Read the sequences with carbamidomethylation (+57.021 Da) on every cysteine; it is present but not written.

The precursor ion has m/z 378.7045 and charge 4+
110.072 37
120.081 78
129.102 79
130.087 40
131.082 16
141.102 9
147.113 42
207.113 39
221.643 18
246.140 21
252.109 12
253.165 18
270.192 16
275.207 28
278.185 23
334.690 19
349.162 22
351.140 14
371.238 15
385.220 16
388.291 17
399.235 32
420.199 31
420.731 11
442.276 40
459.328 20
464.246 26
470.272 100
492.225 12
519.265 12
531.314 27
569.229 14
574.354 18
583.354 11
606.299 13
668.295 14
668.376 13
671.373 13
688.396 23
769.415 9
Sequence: APNHAVSFNDAIKK
Probability correct: 99%
Modified residues: none
Chemical formula: C67H106N20O20
Precursor error: -0.2 ppm
Precursor neutral mass: 1510.789 Da
Peak assignments:
110.072 37 H immonium
120.081 78 F immonium
129.102 79 y1-H2O
130.087 40 y1-NH3
131.082 16 ?
141.102 9 a2
147.113 42 y1
207.113 39 ?
221.643 18 ?
246.140 21 ?
252.109 12 ?
253.165 18 ?
270.192 16 ?
275.207 28 y2
278.185 23 ?
334.690 19 ?
349.162 22 PNH internal
351.140 14 ?
371.238 15 ?
385.220 16 ?
388.291 17 y3
399.235 32 ?
420.199 31 b4
420.731 11 ?
442.276 40 ?
459.328 20 y4
464.246 26 ?
470.272 100 ?
492.225 12 ?
519.265 12 PNHAV internal
531.314 27 ?
569.229 14 ?
574.354 18 y5
583.354 11 ?
606.299 13 PNHAVS internal
668.295 14 ?
668.376 13 ?
671.373 13 y6-NH3
688.396 23 y6
769.415 9 ?
Another precursor seems to contribute: LREALSATHGDVIK, charge 4, m/z 378.21; its peaks: 270.192 b2 | 399.235 b3 | 470.272 b4 | 531.314 y5 | 583.354 b5 | 668.376 y6 | 769.415 y7

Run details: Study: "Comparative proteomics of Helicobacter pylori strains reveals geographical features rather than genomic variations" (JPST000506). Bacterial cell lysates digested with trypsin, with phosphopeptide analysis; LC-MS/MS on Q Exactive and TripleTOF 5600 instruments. Recorded for this sample: organism: Helicobacter pylori. Proteolytic enzyme: trypsin.